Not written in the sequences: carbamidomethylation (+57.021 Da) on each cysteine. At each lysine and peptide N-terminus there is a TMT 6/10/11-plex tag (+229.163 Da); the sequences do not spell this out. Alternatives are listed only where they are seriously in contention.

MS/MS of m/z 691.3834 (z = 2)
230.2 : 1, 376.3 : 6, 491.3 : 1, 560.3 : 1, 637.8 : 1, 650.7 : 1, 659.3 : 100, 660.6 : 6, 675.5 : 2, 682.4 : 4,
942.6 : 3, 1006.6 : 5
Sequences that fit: {"AMQM[Oxidation]AIDK": 0.85, "none of these": 0.15}
Modified residues: oxidation on M4; Error: +0.8 ppm; Share of listed intensity explained: 15%; Cleavages seen: 4 of 7; Stretches of unproven order: A1-Q3, A5-I6
Marked peaks:
y1 376.3
y2 491.3
y4 675.5
b3 560.3
b7 1006.6
p-H2O++ 682.4

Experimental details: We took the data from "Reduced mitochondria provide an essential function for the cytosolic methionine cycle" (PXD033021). Organism: Paratrimastix pyriformis. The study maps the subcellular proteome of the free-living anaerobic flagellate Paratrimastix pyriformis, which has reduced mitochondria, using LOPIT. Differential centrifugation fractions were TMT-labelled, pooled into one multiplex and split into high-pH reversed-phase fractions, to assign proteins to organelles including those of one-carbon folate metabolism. Proteins were cut into peptides with trypsin. MS instrument: Orbitrap Fusion | fragmentation: CID. Fragment tolerance: 0.5 m/z.